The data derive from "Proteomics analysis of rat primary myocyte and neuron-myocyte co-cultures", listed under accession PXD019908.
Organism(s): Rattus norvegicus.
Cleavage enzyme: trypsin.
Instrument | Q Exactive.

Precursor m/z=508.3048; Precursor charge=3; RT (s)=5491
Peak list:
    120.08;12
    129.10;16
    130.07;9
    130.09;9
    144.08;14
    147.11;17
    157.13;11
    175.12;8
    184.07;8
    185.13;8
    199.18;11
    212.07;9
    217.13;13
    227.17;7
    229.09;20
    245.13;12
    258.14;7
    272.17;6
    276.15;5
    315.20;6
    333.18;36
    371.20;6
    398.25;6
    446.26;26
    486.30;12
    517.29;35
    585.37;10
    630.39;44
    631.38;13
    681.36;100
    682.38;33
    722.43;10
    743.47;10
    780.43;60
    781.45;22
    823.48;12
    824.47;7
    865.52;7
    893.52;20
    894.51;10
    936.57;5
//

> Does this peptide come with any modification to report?
No, none.

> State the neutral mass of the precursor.
(m/z − 1.00728) × 3 = 1521.893 Da.

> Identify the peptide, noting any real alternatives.
#1 AGLRPADVILAIGEK	90%

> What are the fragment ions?
b7 (681.36), b8 (780.43), y6 (630.39), y3 (333.18), y5 (517.29), y4 (446.26), b9 (893.52), y1 (147.11), y1-H2O (129.10), LA-CO internal (157.13), IL-CO internal (199.18), y7 (743.47), y1-NH3 (130.09), LA internal (185.13), a9 (865.52), y2-H2O (258.14), IL internal (227.17), b4 (398.25), y2 (276.15)

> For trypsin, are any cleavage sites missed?
No site was missed.

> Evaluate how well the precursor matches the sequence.
Computed m/z 508.3032, giving +3.1 ppm error.

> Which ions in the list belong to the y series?
y1, y2, y3, y4, y5, y6 and y7.